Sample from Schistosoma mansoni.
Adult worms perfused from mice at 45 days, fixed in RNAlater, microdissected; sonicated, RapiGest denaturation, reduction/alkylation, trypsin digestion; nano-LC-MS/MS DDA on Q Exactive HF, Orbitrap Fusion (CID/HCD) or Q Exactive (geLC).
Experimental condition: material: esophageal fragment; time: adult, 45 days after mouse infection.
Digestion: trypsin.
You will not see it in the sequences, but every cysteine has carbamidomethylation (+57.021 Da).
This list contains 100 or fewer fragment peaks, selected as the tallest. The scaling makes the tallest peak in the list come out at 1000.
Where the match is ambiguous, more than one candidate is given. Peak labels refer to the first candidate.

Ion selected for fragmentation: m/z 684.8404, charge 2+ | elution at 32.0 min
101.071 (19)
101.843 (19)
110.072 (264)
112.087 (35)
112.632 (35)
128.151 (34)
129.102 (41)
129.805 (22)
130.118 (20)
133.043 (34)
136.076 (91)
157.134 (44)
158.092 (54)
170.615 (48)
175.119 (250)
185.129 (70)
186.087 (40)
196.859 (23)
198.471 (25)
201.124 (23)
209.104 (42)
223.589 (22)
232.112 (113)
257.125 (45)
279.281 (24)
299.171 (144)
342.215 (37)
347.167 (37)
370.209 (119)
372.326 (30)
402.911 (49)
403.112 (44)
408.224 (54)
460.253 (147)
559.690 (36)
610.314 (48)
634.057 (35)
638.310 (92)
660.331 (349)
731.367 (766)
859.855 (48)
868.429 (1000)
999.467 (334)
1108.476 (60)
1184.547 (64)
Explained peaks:
110.07  H immonium
112.09  R-NH3 immonium
157.13  a2
158.09  y1-NH3
175.12  y1
185.13  b2
186.09  int. AN
209.10  int. HA
257.13  int. ANA
299.17  b3
342.22  a4
347.17  y3
370.21  b4
460.25  y4
610.31  a6
638.31  b6
660.33  y6
731.37  y7
868.43  y8
999.47  y9
1184.55  y11
Peptide: LANAMHAAELGDR (confidence 99%)
Modifications: none
Elemental formula: C56H93N19O19S
Precursor mass error: +3.4 ppm
Explained intensity: 81%
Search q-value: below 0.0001
Protein: Retinol dehydrogenase 12 (A0A3Q0KVF6)
Location: 211-223
Neutral mass: 1367.666 Da
Stretches of unproven order: L1-A2, A8-E9, G11-D12